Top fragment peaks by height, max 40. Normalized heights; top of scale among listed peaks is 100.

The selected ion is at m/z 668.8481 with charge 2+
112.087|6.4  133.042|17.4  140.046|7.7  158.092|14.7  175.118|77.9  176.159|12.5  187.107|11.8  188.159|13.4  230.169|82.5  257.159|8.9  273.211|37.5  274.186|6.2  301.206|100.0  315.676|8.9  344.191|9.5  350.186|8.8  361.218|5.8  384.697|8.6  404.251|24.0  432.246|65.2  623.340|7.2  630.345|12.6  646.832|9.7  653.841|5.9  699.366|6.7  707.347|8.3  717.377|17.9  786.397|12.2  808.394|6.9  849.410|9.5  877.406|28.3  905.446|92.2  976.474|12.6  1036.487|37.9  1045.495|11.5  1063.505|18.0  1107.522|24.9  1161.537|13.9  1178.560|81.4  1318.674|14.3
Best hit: [TMT6plex]-AMPTSC[Carbamidomethyl]VSVR (confidence 99%)
Molecular formula: C52[13C]4H98N15[15N]O17S2 | Theoretical neutral mass: 1335.6842 Da | Bonds covered: 9 of 9 | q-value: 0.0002 | Species: Nematostella vectensis
Peak assignments: 112.087 -> imm R-NH3, 133.042 -> imm C(cam), 158.092 -> y1-NH3, 175.118 -> y1, 187.107 -> int VS, 230.169 -> cleaved tag, 257.159 -> y2-NH3, 273.211 -> a1, 274.186 -> y2, 301.206 -> b1, 344.191 -> y3-NH3, 361.218 -> y3, 404.251 -> a2, 432.246 -> b2, 630.345 -> b4, 699.366 -> b5-H2O, 707.347 -> y6, 717.377 -> b5, 808.394 -> y7, 849.410 -> a6, 877.406 -> b6, 905.446 -> y8, 976.474 -> b7, 1036.487 -> y9, 1045.495 -> b8-H2O, 1063.505 -> b8

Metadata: This one is from Nematostella vectensis. The sample: material: decellularized mesoglea (extracellular matrix). Digestion protease: trypsin. Mass spectrometer used: Q Exactive.